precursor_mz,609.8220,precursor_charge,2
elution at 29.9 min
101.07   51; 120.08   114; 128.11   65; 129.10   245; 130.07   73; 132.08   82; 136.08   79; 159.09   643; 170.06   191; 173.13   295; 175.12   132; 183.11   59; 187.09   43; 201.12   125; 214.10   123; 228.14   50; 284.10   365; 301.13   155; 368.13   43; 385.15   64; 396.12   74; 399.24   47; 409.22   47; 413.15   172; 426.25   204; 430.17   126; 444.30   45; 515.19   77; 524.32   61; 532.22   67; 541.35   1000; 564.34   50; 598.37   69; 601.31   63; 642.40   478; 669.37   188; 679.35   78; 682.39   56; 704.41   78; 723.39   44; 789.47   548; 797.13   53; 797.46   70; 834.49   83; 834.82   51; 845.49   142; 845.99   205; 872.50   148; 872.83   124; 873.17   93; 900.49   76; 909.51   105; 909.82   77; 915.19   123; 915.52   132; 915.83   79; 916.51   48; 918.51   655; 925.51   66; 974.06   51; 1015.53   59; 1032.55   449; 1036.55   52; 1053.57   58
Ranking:
1) WNEFTPGLVR (confidence 0.99)
PTMs: none
Elemental formula: C57H83N15O15
Mass error: +8.3 ppm
Bond coverage: 7 of 9
Protein: Indolepyruvate oxidoreductase subunit IorA (SAMN02745219_02830, A0A1M6KAT7)
Specificity: one end was not made by the enzyme
Order taken from the database: G7-V9
Fragment assignments:
  175.12 y1
  444.30 y4
  541.35 y5
  642.40 y6
  789.47 y7
  918.51 y8
  1032.55 y9
  301.13 b2
  430.17 b3
  524.32 y5-NH3
  900.49 y8-H2O
  1015.53 y9-NH3
  284.10 b2-NH3
  413.15 b3-NH3
  601.31 parent-NH3++
  120.08 F immonium
  159.09 W immonium

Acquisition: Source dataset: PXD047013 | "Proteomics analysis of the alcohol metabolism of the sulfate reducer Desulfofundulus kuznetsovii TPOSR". Source organism: Desulfofundulus sp. TPOSR. The study asks which enzymes a newly isolated thermophilic sulfate reducer uses to oxidise methanol, since its methyl transferase operon is incomplete. Cells were grown with sulfate and methanol, ethanol or lactate as electron donor, in medium with or without cobalt and vitamin B12, and whole-cell proteomes were compared by label-free quantification. Experimental condition: strain: TPOSR (DSM 110707); genome: GCF_011393055.1; material: cells; treatment: lactate (20 mM) as electron donor; time: mid-exponential phase. Proteolysis: trypsin. Data were collected with HCD fragmentation on Orbitrap Exploris 480.